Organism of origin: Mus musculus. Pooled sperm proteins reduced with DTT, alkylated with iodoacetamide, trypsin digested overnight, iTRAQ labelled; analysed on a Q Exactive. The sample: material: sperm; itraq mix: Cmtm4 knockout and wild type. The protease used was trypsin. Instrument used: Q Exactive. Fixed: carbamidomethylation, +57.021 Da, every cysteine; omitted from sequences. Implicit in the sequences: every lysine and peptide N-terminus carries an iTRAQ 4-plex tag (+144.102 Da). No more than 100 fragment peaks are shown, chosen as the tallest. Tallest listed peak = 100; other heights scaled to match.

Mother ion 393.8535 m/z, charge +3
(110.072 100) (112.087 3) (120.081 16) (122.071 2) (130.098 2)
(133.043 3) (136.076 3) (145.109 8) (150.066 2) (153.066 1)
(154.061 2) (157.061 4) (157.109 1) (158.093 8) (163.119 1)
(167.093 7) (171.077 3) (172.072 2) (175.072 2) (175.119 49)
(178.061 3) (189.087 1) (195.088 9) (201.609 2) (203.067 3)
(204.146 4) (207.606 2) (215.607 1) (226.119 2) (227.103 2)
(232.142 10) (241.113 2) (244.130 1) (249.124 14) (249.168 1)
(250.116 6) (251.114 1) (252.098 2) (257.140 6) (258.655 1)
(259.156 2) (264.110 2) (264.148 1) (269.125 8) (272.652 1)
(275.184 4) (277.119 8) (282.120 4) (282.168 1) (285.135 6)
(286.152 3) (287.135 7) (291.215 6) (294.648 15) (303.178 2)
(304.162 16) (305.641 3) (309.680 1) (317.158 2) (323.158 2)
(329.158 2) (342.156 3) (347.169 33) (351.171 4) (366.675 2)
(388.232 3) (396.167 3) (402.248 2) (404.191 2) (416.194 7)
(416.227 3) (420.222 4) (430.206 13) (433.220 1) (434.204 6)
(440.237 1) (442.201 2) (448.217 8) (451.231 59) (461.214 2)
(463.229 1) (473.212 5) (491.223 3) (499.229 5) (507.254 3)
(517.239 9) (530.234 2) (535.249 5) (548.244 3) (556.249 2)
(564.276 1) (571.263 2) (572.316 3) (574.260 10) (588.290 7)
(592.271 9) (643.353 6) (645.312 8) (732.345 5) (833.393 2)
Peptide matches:
1) SDTSGHFER [0.99]
Calculated monoisotopic mass: 1178.5438 Da; Explained intensity: 78%; Source protein: Annexin A7 (Anxa7, Q07076); Location: 288-296; Protein's organism: Mus musculus; Order not fixed by the main ion series: none
Assignments:
m/z 110.072: imm H
m/z 112.087: imm R-NH3
m/z 120.081: imm F
m/z 145.109: whole tag
m/z 157.109: y1-H2O
m/z 158.093: y1-NH3
m/z 167.093: int GH-CO
m/z 171.077: int TS-H2O
m/z 175.119: y1
m/z 189.087: int TS
m/z 195.088: int GH
m/z 204.146: a1
m/z 226.119: y3(2+)
m/z 232.142: b1
m/z 249.124: int FE-CO
m/z 257.140: int HF-CO
m/z 264.110: int SGH-H2O
m/z 277.119: int FE
m/z 282.120: int SGH
m/z 285.135: int HF
m/z 286.152: y2-H2O
m/z 287.135: y2-NH3
m/z 294.648: y4(2+)
m/z 304.162: y2
m/z 323.158: y5(2+)
m/z 329.158: b2-H2O
m/z 342.156: int GHF
m/z 347.169: b2
m/z 366.675: y6(2+)
m/z 420.222: a3
m/z 430.206: b3-H2O
m/z 433.220: y3-H2O
m/z 434.204: y3-NH3
m/z 448.217: b3
m/z 451.231: y3
m/z 507.254: a4
m/z 517.239: b4-H2O
m/z 535.249: b4
m/z 564.276: a5
m/z 571.263: y4-NH3
m/z 574.260: b5-H2O
m/z 588.290: y4
m/z 592.271: b5
m/z 645.312: y5
m/z 732.345: y6
m/z 833.393: y7